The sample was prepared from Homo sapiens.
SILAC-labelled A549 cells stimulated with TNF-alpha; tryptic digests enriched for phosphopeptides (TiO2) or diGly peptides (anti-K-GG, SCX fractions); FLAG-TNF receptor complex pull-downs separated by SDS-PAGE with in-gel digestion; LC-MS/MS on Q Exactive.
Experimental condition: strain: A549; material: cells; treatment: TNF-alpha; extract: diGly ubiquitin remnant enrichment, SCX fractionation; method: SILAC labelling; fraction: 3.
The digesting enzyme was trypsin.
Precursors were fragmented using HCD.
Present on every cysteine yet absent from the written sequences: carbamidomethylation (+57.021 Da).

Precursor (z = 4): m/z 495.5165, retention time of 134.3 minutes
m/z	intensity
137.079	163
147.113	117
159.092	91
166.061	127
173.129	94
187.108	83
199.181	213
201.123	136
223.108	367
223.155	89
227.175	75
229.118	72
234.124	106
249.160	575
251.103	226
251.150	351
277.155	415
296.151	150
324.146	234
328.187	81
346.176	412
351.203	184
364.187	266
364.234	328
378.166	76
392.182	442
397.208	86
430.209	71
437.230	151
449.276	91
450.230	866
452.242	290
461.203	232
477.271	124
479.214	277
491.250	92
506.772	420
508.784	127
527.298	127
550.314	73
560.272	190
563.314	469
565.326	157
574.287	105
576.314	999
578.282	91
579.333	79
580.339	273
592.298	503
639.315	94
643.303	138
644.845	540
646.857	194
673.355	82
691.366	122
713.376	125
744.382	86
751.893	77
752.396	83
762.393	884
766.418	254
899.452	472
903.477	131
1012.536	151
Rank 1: LSYLDVYLIHWPQGFK (99%)
Error: +0.8 ppm; Bond coverage: 12 of 15; Order not shown by the fragments: L1-S2, P12-Q13, G14-F15
Annotated peaks: 147.113 -> y1, 159.092 -> Imm-W, 173.129 -> a2, 199.181 -> internal LI-CO, 201.123 -> b2, 223.108 -> internal SY-CO, 223.155 -> internal IH-CO, 227.175 -> internal LI, 229.118 -> internal LD, 251.103 -> internal SY, 251.150 -> internal IH, 277.155 -> y2-NH3, 296.151 -> internal HW-CO, 324.146 -> internal HW, 328.187 -> internal LDV, 346.176 -> b3-H2O, 351.203 -> y3, 364.187 -> b3, 364.234 -> internal LIH, 378.166 -> internal DVY, 392.182 -> internal YLD, 430.209 -> internal PQGF, 437.230 -> internal IHW, 449.276 -> a4, 450.230 -> y7++, 477.271 -> b4, 479.214 -> internal SYLD, 491.250 -> internal YLDV, 506.772 -> y8++, 527.298 -> internal YLIH, 550.314 -> internal LIHW, 563.314 -> y9++, 574.287 -> b5-H2O, 576.314 -> y5, 592.298 -> b5, 644.845 -> y10++, 673.355 -> b6-H2O, 691.366 -> b6, 751.893 -> y12++, 752.396 -> y12++ M+1, 762.393 -> y6, 899.452 -> y7, 1012.536 -> y8